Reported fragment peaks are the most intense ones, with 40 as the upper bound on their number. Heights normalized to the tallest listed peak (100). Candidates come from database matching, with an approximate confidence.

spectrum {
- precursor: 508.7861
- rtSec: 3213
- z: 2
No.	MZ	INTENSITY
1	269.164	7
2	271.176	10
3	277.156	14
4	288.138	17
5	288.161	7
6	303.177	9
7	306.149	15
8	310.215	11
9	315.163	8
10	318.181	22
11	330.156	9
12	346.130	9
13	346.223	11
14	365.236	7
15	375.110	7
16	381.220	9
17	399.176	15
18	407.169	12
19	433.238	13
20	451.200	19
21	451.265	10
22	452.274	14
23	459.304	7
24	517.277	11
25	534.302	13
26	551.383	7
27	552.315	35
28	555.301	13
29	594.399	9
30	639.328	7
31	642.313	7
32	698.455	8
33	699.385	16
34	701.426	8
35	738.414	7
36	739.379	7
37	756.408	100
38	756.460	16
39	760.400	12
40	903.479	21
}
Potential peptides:
- LFGFTYLR [confident]
Elemental formula: C51H73N11O11
Monoisotopic mass: 1015.5491 Da
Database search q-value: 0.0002
Neutral mass: 1015.558 Da
Order not shown by the fragments: Y6-R8
Peak identities:
271.176: y2-17
277.156: internal-YL
318.181: b3
451.265: y3
534.302: y4-18
552.315: y4
699.385: y5
739.379: y6-17
756.408: y6
903.479: y7

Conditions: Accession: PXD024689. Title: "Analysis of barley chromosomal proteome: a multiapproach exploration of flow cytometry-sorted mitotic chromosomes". Material from Hordeum vulgare was analysed. Conditions of this sample: strain: Morex. Digestion: trypsin. Measurements were performed with maXis as the instrument.